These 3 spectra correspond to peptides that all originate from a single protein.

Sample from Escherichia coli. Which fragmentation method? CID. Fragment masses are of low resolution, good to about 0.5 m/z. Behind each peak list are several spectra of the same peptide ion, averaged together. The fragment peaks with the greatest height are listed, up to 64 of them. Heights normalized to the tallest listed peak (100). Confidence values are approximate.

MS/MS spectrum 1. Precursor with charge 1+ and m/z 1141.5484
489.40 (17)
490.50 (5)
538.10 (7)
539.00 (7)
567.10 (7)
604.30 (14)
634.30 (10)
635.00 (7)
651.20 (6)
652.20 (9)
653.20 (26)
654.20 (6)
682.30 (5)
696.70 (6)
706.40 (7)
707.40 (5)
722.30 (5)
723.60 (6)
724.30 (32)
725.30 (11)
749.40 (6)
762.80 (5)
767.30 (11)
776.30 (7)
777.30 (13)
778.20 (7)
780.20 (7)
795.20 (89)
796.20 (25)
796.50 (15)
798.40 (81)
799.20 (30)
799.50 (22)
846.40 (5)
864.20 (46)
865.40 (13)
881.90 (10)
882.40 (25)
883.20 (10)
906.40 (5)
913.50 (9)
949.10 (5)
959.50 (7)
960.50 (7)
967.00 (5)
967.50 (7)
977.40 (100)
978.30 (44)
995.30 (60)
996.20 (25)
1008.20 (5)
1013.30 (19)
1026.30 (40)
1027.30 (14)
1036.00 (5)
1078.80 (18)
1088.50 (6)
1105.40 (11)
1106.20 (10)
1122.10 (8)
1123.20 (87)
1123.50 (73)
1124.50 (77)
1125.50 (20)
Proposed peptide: DIDGHDAASIK - near certain
Fragment annotation:
489.40 (17) <y5>
490.50 (5) <y5 iso1>
538.10 (7) <unassigned>
539.00 (7) <unassigned>
567.10 (7) <unassigned>
604.30 (14) <y6>
634.30 (10) <unassigned>
635.00 (7) <unassigned>
651.20 (6) <unassigned>
652.20 (9) <unassigned>
653.20 (26) <b6>
654.20 (6) <b6 iso1>
682.30 (5) <unassigned>
696.70 (6) <unassigned>
706.40 (7) <unassigned>
707.40 (5) <unassigned>
722.30 (5) <unassigned>
723.60 (6) <unassigned>
724.30 (32) <b7>
725.30 (11) <b7 iso1>
749.40 (6) <unassigned>
762.80 (5) <unassigned>
767.30 (11) <a8>
776.30 (7) <unassigned>
777.30 (13) <b8-H2O>
778.20 (7) <b8-H2O iso1>
780.20 (7) <unassigned>
795.20 (89) <b8>
796.20 (25) <b8 iso1>
796.50 (15) <unassigned>
798.40 (81) <y8>
799.20 (30) <unassigned>
799.50 (22) <unassigned>
846.40 (5) <unassigned>
864.20 (46) <b9-H2O>
865.40 (13) <unassigned>
881.90 (10) <unassigned>
882.40 (25) <b9>
883.20 (10) <unassigned>
906.40 (5) <unassigned>
913.50 (9) <y9>
949.10 (5) <unassigned>
959.50 (7) <unassigned>
960.50 (7) <unassigned>
967.00 (5) <unassigned>
967.50 (7) <unassigned>
977.40 (100) <b10-H2O>
978.30 (44) <b10-H2O iso1>
995.30 (60) <b10>
996.20 (25) <b10 iso1>
1008.20 (5) <unassigned>
1013.30 (19) <unassigned>
1026.30 (40) <y10>
1027.30 (14) <y10 iso1>
1036.00 (5) <unassigned>
1078.80 (18) <unassigned>
1088.50 (6) <unassigned>
1105.40 (11) <unassigned>
1106.20 (10) <unassigned>
1122.10 (8) <unassigned>
1123.20 (87) <unassigned>
1123.50 (73) <parent-H2O>
1124.50 (77) <parent-NH3>
1125.50 (20) <unassigned>

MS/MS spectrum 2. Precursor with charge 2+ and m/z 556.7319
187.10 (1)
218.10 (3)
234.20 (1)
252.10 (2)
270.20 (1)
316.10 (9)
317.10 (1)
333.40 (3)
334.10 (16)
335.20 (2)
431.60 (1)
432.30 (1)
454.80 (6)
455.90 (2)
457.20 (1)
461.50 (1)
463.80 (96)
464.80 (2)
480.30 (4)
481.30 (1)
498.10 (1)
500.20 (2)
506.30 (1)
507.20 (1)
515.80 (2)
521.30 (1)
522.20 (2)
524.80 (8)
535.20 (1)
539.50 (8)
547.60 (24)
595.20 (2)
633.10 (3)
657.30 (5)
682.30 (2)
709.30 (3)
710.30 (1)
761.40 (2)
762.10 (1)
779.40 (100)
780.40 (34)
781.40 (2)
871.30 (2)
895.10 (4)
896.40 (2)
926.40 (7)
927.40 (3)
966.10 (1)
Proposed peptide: GEM(ox)PSDFDAK - near certain
Fragment annotation:
187.10 (1) <unassigned>
218.10 (3) <y2>
234.20 (1) <unassigned>
252.10 (2) <unassigned>
270.20 (1) <unassigned>
316.10 (9) <b3-H2O or y3-NH3>
317.10 (1) <unassigned>
333.40 (3) <unassigned>
334.10 (16) <b3>
335.20 (2) <unassigned>
431.60 (1) <unassigned>
432.30 (1) <unassigned>
454.80 (6) <y8-H2O++>
455.90 (2) <unassigned>
457.20 (1) <unassigned>
461.50 (1) <unassigned>
463.80 (96) <y8++>
464.80 (2) <unassigned>
480.30 (4) <y4>
481.30 (1) <y4 iso1>
498.10 (1) <unassigned>
500.20 (2) <unassigned>
506.30 (1) <unassigned>
507.20 (1) <unassigned>
515.80 (2) <unassigned>
521.30 (1) <unassigned>
522.20 (2) <unassigned>
524.80 (8) <unassigned>
535.20 (1) <unassigned>
539.50 (8) <unassigned>
547.60 (24) <parent-H2O++>
595.20 (2) <y5>
633.10 (3) <b6>
657.30 (5) <unassigned>
682.30 (2) <y6>
709.30 (3) <unassigned>
710.30 (1) <unassigned>
761.40 (2) <unassigned>
762.10 (1) <unassigned>
779.40 (100) <y7>
780.40 (34) <y7 iso1>
781.40 (2) <unassigned>
871.30 (2) <unassigned>
895.10 (4) <b8>
896.40 (2) <unassigned>
926.40 (7) <y8>
927.40 (3) <y8 iso1>
966.10 (1) <unassigned>

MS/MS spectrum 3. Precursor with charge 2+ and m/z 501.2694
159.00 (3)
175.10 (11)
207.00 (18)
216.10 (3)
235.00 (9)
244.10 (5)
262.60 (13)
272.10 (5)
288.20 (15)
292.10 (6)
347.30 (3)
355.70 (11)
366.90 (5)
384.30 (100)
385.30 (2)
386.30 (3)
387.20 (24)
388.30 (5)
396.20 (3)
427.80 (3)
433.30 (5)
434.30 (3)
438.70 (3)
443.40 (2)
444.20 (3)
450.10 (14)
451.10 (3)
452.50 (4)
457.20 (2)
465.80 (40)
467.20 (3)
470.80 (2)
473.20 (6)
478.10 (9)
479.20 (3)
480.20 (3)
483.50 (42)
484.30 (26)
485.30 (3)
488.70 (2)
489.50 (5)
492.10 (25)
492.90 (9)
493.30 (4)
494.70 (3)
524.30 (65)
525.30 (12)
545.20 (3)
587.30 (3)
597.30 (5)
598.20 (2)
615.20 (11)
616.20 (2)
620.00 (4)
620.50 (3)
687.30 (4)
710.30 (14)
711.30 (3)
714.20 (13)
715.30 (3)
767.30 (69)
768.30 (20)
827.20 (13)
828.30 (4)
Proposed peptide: AYGWHVIR - near certain
Fragment annotation:
159.00 (3) <Imm-W>
175.10 (11) <y1>
207.00 (18) <a2>
216.10 (3) <unassigned>
235.00 (9) <b2>
244.10 (5) <unassigned>
262.60 (13) <y4++>
272.10 (5) <unassigned>
288.20 (15) <y2>
292.10 (6) <b3>
347.30 (3) <unassigned>
355.70 (11) <y5++>
366.90 (5) <unassigned>
384.30 (100) <y6++>
385.30 (2) <unassigned>
386.30 (3) <unassigned>
387.20 (24) <y3>
388.30 (5) <y3 iso1>
396.20 (3) <unassigned>
427.80 (3) <unassigned>
433.30 (5) <unassigned>
434.30 (3) <unassigned>
438.70 (3) <unassigned>
443.40 (2) <unassigned>
444.20 (3) <unassigned>
450.10 (14) <a4>
451.10 (3) <unassigned>
452.50 (4) <unassigned>
457.20 (2) <unassigned>
465.80 (40) <y7++>
467.20 (3) <unassigned>
470.80 (2) <unassigned>
473.20 (6) <unassigned>
478.10 (9) <b4>
479.20 (3) <b4 iso1>
480.20 (3) <unassigned>
483.50 (42) <unassigned>
484.30 (26) <unassigned>
485.30 (3) <unassigned>
488.70 (2) <unassigned>
489.50 (5) <unassigned>
492.10 (25) <parent-H2O++>
492.90 (9) <unassigned>
493.30 (4) <unassigned>
494.70 (3) <unassigned>
524.30 (65) <y4>
525.30 (12) <y4 iso1>
545.20 (3) <unassigned>
587.30 (3) <unassigned>
597.30 (5) <b5-H2O>
598.20 (2) <b5-H2O iso1>
615.20 (11) <b5>
616.20 (2) <b5 iso1>
620.00 (4) <unassigned>
620.50 (3) <unassigned>
687.30 (4) <unassigned>
710.30 (14) <y5>
711.30 (3) <y5 iso1>
714.20 (13) <b6>
715.30 (3) <b6 iso1>
767.30 (69) <y6>
768.30 (20) <y6 iso1>
827.20 (13) <b7>
828.30 (4) <b7 iso1>

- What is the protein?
  Transketolase 1 (tktA, P27302).

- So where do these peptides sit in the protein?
  AYGWHVIR (207-214), DIDGHDAASIK (215-225), GEMPSDFDAK (331-340).

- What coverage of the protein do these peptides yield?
  Coverage 4% (29/663 residues).